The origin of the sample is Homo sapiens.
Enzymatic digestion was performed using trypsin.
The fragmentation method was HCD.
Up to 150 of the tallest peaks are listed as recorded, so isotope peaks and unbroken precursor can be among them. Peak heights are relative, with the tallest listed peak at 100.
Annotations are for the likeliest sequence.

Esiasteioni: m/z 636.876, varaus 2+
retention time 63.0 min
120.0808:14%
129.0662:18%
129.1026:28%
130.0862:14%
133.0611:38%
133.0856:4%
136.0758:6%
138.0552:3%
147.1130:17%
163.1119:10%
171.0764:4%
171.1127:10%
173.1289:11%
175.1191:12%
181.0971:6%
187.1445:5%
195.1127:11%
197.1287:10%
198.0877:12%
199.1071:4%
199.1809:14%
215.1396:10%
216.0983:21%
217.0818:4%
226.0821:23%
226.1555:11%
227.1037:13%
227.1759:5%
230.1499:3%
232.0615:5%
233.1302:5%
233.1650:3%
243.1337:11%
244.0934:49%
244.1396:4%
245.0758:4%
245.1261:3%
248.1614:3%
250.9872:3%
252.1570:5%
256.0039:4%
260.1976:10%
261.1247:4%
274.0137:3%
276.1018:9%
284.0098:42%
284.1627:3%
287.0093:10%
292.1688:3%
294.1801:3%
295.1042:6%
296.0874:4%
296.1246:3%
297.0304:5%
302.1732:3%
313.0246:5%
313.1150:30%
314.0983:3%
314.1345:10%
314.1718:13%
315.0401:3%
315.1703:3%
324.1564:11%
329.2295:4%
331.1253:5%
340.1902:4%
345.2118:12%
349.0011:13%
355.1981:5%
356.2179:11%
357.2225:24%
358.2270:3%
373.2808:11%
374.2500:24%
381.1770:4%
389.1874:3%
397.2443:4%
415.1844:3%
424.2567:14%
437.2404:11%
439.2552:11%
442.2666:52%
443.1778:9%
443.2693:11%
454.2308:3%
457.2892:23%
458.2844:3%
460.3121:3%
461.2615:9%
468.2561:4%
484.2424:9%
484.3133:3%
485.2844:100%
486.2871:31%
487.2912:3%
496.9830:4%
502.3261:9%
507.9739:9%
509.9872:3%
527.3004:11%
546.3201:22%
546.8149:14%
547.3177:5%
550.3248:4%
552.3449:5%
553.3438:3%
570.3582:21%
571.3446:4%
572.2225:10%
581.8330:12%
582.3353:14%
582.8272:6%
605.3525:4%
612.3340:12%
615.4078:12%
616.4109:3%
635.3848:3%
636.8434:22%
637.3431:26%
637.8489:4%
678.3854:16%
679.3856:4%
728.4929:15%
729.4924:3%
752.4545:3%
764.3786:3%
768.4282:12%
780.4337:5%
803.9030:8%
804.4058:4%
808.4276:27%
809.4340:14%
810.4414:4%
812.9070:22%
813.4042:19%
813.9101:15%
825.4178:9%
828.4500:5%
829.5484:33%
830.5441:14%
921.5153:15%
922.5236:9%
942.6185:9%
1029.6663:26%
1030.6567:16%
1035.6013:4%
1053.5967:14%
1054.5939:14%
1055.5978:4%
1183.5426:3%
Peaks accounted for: 147.1130 [y1], 260.1976 [y2], 373.2808 [y3], 502.3261 [y4], 615.4078 [y5], 728.4929 [y6], 829.5484 [y7], 942.6185 [y8], 1029.6663 [y9], 244.0934 [b2], 331.1253 [b3], 129.1026 [y1-H2O], 130.0862 [y1-NH3], 484.3133 [y4-H2O], 571.3446 [y10-NH3(2+)], 226.0821 [b2-H2O], 313.1150 [b3-H2O], 314.0983 [b3-NH3], 216.0983 [a2], 284.1627 [internal-SLT-H2O], 302.1732 [internal-SLT], 356.2179 [internal-LIE], 616.4109 [y5 iso1], 729.4924 [y6 iso1], 830.5441 [y7 iso1]
Top candidate: NQ(deam)SLTLIELLK (uncertain, 50%); else N(deam)QSLTLIELLK (uncertain, 50%)
The site of the modification is ambiguous.
Protein: Zinc finger protein 644 (ZNF644, Q9H582)
Location: 1166-1176